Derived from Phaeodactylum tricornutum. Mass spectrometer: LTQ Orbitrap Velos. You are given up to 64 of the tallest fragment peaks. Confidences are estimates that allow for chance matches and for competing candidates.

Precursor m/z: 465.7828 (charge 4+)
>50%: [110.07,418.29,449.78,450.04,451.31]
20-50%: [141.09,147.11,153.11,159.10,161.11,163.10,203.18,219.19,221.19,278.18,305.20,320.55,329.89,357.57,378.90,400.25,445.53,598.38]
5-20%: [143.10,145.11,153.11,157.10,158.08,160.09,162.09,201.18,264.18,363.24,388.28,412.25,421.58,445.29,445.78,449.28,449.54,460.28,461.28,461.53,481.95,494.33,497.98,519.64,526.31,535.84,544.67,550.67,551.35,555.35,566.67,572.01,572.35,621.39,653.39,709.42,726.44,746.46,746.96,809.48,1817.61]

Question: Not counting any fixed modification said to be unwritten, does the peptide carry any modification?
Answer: Yes, namely an iTRAQ 8-plex tag on the N-terminus, an iTRAQ 8-plex tag on K3, oxidation on M4 and an iTRAQ 8-plex tag on K7.

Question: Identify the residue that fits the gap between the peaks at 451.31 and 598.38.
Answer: Spacing 147.07 -> phenylalanine (F), residue mass 147.07.

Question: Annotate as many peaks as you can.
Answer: y1 +K(+304.21) (451.31), y2 +F (598.38), y3 +Q (726.44), y5++ +K(+304.21)M(+15.99) (653.39), b1 +(+304.21)-I (418.29), b2 +H (555.35), b2++ (278.18), b3++ +K(+304.21) (494.33), b3+++ (329.89), b4+++ +M(+15.99) (378.90), b5+++ +Q (421.58), y3-NH3 (709.42), y4-CH4SO (809.48), y5-CH4SO++ (621.39), parent-CH4SO++++ (449.78), parent-H2O++++ (461.28), parent-NH3++++ (461.53), immonium H (110.07), intact tag (305.20), parent-CH4SO++++ M+1 (450.04)

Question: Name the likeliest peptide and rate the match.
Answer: (+304.21)-IHK(+304.21)M(+15.99)QFK(+304.21)
Confidence in the match: 0.99

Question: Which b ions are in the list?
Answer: b1, b2, b3, b4 and b5.

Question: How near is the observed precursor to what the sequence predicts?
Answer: Computed m/z 465.7878, giving -10.7 ppm error.

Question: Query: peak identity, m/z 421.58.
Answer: m/z 421.58 is labelled b5+++, which refers to the first 5 residues (IHKMQ), charge 3+.

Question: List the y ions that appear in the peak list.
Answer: y1, y2, y3 and y5.